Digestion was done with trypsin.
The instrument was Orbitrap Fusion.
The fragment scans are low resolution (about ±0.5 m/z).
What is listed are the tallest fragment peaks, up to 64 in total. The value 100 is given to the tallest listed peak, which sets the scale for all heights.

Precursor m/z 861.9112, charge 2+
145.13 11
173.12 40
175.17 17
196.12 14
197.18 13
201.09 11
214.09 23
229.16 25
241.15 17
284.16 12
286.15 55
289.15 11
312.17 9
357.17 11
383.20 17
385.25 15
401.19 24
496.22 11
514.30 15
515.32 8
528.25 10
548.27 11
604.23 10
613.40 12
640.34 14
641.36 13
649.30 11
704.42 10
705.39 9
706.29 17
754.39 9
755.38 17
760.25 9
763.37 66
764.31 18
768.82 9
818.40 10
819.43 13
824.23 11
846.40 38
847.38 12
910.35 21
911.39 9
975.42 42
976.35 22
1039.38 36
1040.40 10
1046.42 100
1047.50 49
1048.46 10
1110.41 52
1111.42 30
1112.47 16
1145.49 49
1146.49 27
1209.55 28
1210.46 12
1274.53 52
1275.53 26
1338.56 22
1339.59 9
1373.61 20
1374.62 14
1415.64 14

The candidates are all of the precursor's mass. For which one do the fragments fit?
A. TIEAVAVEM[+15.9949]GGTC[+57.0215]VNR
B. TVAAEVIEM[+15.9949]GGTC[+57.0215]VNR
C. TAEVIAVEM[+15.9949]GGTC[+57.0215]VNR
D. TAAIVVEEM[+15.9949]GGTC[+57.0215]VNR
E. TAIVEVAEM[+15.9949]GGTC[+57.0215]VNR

Answer: E

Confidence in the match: almost certain
Identified fragments: y1 (175.17), y2 (289.15), y4 (548.27), y5 (649.30), y6 (706.29), y7 (763.37), y8 (910.35), y9 (1039.38), y10 (1110.41), y11 (1209.55), y12 (1338.56), b2 (173.12), b3 (286.15), b4 (385.25), b5 (514.30), b6 (613.40), b5-H2O (496.22), a2 (145.13), a4 (357.17), y7 isotope (764.31), y8 isotope (911.39), y9 isotope (1040.40), y10 isotope (1111.42), y11 isotope (1210.46), y12 isotope (1339.59)